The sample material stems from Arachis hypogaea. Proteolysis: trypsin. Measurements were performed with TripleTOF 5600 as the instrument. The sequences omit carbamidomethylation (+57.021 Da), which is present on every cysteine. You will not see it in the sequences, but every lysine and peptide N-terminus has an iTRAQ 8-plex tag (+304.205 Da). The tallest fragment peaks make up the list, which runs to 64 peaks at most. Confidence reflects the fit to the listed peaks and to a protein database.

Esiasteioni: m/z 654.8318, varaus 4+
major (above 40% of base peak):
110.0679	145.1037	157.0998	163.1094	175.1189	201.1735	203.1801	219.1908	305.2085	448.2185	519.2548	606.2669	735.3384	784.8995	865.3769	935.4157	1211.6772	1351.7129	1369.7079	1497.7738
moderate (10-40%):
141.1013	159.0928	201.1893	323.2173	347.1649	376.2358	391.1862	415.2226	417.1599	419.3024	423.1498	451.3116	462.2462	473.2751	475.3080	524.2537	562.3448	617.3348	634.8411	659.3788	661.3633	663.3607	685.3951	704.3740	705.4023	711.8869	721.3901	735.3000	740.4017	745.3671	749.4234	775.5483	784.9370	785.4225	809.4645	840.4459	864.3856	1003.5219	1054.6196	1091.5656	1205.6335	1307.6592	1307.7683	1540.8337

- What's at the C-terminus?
  Arginine, symbol R.

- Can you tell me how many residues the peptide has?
  20 amino acid residues.

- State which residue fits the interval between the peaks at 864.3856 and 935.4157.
  Gap 71.0301: alanine (A), residue mass 71.0371.

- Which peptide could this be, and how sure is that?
  KTEEDGTAGAIAEESAGSER
P(correct): 0.99
Next best: none

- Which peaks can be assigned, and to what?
  175.1189: y1
391.1862: y3
448.2185: y4
519.2548: y5
735.3384: y7
864.3856: y8
935.4157: y9
1211.6772: b5
634.8411: b6^2
1497.7738: b9
784.9370: b10^2
475.3080: b3-H2O^2
1351.7129: b7-H2O
711.8869: b8-H2O^2
740.4017: b9-H2O^2

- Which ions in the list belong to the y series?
  y1, y3, y4, y5, y7, y8 and y9.

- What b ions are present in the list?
  b5, b6, b9 and b10.

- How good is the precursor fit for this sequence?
  Referenced to the computed m/z of 654.8357, the error is -5.9 ppm.